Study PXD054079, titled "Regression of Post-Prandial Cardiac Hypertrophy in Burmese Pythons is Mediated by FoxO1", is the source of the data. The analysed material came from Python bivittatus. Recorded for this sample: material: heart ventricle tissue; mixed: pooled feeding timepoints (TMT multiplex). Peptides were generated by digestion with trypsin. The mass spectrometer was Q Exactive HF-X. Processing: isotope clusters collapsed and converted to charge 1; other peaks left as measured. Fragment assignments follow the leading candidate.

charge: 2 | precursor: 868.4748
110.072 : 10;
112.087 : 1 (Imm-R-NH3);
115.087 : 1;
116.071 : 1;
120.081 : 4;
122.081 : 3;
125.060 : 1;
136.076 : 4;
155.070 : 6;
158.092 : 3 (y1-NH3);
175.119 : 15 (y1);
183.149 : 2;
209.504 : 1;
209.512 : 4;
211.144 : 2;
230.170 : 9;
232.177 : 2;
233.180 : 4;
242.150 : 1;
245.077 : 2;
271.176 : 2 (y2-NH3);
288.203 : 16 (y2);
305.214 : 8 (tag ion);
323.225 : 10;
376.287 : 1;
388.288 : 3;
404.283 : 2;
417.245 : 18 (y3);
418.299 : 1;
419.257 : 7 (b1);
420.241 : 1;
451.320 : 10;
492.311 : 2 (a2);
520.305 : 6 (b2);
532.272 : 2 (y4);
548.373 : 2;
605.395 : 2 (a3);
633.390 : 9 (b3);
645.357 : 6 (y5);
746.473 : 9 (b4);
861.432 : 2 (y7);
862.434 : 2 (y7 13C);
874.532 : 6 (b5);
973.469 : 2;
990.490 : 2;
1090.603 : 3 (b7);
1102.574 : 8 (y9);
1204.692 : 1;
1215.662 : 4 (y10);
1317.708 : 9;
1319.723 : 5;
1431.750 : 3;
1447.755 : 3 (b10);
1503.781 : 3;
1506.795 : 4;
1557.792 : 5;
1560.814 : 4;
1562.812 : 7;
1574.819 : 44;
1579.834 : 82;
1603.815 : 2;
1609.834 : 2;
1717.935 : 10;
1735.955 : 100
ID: (tmtpro)-NTLLQSELDELR selected as M+1 (very likely, 90%)
Modified residues: a TMTpro tag on the N-terminus
From protein: Myosin heavy chain, cardiac muscle isoform isoform X3 (LOC103050634, A0A9F2QWV4)
Protein positions: 1768-1779
Precursor neutral mass: 1734.935 Da (M+1 peak)
Stretches of unproven order: S6-E7